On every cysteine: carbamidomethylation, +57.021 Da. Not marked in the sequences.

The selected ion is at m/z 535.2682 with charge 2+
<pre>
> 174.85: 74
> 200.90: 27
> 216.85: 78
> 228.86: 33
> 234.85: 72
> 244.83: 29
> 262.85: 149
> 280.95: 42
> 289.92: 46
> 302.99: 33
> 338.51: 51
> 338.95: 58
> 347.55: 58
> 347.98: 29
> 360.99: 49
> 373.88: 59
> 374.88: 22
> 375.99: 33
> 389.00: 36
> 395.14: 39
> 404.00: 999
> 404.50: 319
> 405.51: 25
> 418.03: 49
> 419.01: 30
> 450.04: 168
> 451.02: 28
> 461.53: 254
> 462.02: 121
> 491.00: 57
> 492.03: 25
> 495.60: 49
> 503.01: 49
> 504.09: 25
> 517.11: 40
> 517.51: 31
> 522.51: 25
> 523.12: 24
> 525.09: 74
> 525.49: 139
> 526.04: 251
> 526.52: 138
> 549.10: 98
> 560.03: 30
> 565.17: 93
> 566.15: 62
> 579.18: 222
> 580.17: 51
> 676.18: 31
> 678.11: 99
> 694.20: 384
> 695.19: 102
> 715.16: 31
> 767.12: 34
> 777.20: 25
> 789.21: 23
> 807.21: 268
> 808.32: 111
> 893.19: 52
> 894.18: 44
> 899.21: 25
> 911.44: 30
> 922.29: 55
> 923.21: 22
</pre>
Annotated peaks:
y1+	174.85
a2+	234.85
b2-H2O+	244.83
b2+	262.85
y2+	302.99
a3+	347.98
b3+	375.99
y6++	404.00
y3+	450.04
y3+ isotope	451.02
y7++	461.53
b4+	491.00
b4+ isotope	492.03
precursor-H2O++	526.04
y4+	579.18
y4+ isotope	580.17
y5-H2O+	676.18
y5+	694.20
y5+ isotope	695.19
b6+	767.12
y6-H2O+	789.21
y6+	807.21
y6+ isotope	808.32
y7+	922.29
y7+ isotope	923.21
Top hit: FDLDEFKR (very strong)
PTMs: none
Chemical formula: C49H72N12O15
Monoisotopic mass: 1068.5240 Da
Error: -2.0 ppm
Cleavages seen: 7 of 7

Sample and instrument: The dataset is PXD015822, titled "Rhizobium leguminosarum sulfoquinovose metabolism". Organism of origin: Rhizobium cf. leguminosarum. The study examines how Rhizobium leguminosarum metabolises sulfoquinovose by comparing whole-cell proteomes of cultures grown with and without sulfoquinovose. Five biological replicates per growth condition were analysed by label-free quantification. Sample conditions: material: whole cell lysate; treatment: sulfoquinovose. Digestion of the proteins employed trypsin. Instrument: LTQ Orbitrap Elite; fragmentation: CID. Fragment m/z values are accurate only to about 0.5.